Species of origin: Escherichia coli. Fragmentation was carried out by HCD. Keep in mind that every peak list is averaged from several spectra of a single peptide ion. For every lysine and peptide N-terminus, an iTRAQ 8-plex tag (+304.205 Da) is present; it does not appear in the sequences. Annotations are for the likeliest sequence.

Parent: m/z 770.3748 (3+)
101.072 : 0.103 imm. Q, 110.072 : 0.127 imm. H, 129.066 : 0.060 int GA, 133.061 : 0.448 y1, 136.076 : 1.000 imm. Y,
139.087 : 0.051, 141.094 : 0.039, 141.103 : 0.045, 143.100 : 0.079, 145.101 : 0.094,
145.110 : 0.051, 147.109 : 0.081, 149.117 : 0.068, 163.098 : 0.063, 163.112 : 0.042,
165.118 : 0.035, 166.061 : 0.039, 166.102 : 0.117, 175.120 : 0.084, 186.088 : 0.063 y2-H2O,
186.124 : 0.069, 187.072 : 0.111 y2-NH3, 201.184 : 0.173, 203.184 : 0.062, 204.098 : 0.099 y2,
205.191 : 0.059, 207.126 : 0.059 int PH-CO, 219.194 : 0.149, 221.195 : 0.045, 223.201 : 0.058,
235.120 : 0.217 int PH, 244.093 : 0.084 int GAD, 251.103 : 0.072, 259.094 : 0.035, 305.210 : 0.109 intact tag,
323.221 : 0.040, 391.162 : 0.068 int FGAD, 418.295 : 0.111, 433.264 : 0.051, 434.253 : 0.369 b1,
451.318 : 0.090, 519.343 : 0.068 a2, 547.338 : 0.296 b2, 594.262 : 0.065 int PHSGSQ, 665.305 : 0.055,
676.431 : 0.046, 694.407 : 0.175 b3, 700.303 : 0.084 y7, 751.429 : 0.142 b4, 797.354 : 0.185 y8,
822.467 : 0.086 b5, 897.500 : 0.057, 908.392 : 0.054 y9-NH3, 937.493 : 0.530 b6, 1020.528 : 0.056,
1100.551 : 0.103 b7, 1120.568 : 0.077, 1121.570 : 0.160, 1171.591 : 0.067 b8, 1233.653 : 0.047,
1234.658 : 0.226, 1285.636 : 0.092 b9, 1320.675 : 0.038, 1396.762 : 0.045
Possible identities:
* ELFGADYANVQPHSGSQAN [confident]
PTMs: only the fixed ones; Molecular formula: C93[13C]7H149N28[15N]O34; Taxon: Escherichia coli; Residues whose order the peaks leave open: V10-Q11, H13-Q17